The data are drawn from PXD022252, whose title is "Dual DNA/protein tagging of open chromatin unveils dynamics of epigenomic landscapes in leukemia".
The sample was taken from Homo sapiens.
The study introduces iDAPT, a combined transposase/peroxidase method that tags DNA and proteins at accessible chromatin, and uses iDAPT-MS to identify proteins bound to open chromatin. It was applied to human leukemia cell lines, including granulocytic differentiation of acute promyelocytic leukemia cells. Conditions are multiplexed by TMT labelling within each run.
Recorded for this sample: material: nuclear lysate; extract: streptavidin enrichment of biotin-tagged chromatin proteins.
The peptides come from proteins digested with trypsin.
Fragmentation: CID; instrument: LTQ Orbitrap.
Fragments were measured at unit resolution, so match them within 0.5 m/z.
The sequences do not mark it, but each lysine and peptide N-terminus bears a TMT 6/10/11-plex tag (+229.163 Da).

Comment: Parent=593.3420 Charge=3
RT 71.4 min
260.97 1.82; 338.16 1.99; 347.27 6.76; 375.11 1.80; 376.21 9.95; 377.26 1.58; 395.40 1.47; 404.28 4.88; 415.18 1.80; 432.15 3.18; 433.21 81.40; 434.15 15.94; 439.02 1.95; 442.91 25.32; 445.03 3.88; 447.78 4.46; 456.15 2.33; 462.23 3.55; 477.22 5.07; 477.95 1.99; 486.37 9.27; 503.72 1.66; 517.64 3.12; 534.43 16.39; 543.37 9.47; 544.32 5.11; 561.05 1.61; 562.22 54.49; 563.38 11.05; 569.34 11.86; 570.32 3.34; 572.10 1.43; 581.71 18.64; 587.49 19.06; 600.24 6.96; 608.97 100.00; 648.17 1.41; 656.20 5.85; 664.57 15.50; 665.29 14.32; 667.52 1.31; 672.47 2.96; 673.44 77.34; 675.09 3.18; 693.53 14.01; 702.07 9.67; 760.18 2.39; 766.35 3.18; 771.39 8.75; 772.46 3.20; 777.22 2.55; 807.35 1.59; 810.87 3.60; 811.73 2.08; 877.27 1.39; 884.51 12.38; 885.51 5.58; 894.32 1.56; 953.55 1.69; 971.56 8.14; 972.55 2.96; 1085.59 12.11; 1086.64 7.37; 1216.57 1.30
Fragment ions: 376.21 y1 +K, 433.21 y2 +G, 562.22 y3 +E, 347.27 y4(2+) +M, 807.35 y5 +N, 404.28 y5(2+), 447.78 y6(2+) +S, 456.15 b2 +LL, 569.34 b3 +I, 771.39 b5 +SD, 884.51 b6 +L, 442.91 b6(2+), 971.56 b7 +S, 486.37 b7(2+), 1085.59 b8 +N, 543.37 b8(2+), 608.97 b9(2+) +M, 673.44 b10(2+) +E, 702.07 b11(2+) +G, 477.22 b7-H2O(2+), 534.43 b8-H2O(2+), 664.57 b10-H2O(2+), 587.49 prec-H2O(3+), 377.26 y1 iso1, 434.15 y2 iso1, 563.38 y3 iso1, 570.32 b3 iso1, 772.46 b5 iso1, 885.51 b6 iso1, 972.55 b7 iso1, 1086.64 b8 iso1
Candidate: LLISDLSNMEGK (very strong)
Modifications: only the fixed ones
Elemental formula: C72[13C]8H138N16[15N]2O24S
Calculated monoisotopic mass: 1777.0061 Da
Error: -1.1 ppm
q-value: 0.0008
Measured neutral mass: 1777.004 Da
Cleavage: one end was not made by the enzyme
Order not shown by the fragments: L1-L2, S4-D5